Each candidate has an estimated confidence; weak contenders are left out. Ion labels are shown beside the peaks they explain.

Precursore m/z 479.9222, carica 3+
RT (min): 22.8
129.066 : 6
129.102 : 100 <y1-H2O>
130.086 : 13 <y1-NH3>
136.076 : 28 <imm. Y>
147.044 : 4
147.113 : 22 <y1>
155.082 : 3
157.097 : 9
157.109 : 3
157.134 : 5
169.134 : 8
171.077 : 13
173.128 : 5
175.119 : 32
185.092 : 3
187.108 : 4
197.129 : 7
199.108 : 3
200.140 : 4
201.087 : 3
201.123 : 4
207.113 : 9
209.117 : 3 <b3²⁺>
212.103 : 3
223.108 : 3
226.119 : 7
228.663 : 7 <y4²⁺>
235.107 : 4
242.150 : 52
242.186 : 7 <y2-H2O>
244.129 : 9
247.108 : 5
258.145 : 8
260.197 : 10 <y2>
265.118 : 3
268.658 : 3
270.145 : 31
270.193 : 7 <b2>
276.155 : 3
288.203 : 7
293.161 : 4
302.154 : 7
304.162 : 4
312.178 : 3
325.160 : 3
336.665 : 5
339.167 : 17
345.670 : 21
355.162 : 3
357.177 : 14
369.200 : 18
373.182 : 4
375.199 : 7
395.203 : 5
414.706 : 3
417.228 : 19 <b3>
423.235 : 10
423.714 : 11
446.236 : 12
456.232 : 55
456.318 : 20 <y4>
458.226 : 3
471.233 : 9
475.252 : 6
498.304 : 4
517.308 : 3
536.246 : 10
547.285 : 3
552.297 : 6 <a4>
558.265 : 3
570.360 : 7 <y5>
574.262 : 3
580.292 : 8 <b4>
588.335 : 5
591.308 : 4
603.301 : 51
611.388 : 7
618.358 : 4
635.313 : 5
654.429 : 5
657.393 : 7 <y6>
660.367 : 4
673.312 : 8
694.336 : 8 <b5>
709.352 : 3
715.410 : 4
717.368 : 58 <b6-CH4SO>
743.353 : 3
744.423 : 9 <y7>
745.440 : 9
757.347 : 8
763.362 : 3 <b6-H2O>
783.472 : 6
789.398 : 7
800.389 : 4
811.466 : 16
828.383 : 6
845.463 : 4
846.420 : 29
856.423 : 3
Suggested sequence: RLM[Oxidation]YNSSNPVLK
Certainty: 99%
PTMs: oxidation on M3
Monoisotopic mass: 1436.7446 Da
Intensity explained: 32%
Bonds covered: 9 of 11
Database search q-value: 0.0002
Protein: Unconventional myosin-Id (MYO1D, O94832)
Taxon: Homo sapiens
Measured neutral mass: 1436.745 Da
Order not fixed by the main ion series: R1-L2, P9-V10

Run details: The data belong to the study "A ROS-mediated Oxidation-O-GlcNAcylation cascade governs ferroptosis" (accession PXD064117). Organism: Homo sapiens. Conditions of this sample: material: gel band of OGT protein; extract: SDS-PAGE in-gel trypsin digest. Cleavage enzyme: trypsin. Precursors were fragmented using HCD; instrument: Orbitrap Fusion Lumos.